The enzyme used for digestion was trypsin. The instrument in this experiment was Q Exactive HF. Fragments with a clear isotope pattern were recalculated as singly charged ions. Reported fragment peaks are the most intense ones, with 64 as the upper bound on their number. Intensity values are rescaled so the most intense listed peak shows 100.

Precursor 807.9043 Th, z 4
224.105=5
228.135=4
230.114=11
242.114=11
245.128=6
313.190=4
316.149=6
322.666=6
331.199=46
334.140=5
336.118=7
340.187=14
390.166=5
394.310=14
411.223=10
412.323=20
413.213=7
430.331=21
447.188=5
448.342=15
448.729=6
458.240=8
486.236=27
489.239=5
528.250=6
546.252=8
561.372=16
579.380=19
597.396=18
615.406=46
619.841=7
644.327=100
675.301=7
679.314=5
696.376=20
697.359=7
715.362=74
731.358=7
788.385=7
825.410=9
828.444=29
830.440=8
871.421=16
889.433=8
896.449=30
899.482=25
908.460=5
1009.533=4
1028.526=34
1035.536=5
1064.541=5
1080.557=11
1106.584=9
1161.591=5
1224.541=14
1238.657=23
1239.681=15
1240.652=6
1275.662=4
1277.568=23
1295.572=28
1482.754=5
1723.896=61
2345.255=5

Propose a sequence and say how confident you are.
GPYEVELTYDGAPIPGSPFPIEAIAPTDPSK, 0.99

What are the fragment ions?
[(224.105, "int PGS-H2O"), (242.114, "int PGS"), (245.128, "int PF"), (313.190, "y(3)-H2O"), (322.666, "y(6) 2+"), (331.199, "y(3)"), (336.118, "int YDG"), (340.187, "int PIE"), (390.166, "int PYE"), (411.223, "int PIEA"), (447.188, "b(4)"), (486.236, "int PGSPF"), (528.250, "b(5)-H2O"), (546.252, "b(5)"), (619.841, "y(12) 2+"), (644.327, "y(6)"), (675.301, "b(6)"), (697.359, "y(7)-H2O"), (715.362, "y(7)"), (731.358, "int PYEVEL"), (788.385, "b(7)"), (828.444, "y(8)"), (871.421, "b(8)-H2O"), (889.433, "b(8)"), (899.482, "y(9)"), (1028.526, "y(10)"), (1080.557, "y(22)-NH3 2+"), (1161.591, "y(23)-H2O 2+"), (1224.541, "b(11)"), (1238.657, "y(12)"), (1277.568, "b(12)-H2O"), (1295.572, "b(12)"), (1723.896, "y(17)")]